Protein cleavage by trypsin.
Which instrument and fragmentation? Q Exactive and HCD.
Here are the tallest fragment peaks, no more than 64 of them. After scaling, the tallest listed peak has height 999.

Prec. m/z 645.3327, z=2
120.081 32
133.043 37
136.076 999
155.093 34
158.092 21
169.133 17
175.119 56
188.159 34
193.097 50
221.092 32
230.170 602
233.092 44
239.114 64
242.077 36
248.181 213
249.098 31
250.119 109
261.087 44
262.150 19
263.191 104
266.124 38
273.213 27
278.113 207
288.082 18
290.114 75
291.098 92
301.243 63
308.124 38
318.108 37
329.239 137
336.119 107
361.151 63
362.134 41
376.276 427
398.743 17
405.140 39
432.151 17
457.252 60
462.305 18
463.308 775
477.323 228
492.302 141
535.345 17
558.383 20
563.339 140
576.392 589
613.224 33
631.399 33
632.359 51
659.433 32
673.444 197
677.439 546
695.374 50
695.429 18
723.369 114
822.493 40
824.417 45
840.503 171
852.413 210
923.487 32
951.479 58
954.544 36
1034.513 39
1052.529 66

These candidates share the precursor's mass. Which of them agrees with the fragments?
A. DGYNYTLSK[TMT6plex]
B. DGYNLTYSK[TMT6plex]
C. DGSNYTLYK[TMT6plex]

Candidate A, DGYNYTLSK[TMT6plex]. Matched fragment ions of the b and y series: 8 for A, 5 for B and 1 for C.

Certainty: 99%
Fragment assignments:
  376.276 y1
  463.308 y2
  576.392 y3
  677.439 y4
  840.503 y5
  954.544 y6
  336.119 b3
  613.224 b5
  558.383 y3-H2O
  659.433 y4-H2O
  822.493 y5-H2O
  318.108 b3-H2O
  432.151 b4-H2O
  308.124 a3
  193.097 internal GY-CO
  221.092 internal GY
  250.119 internal YN-CO
  278.113 internal YN
  136.076 Imm-Y
  230.170 cleaved tag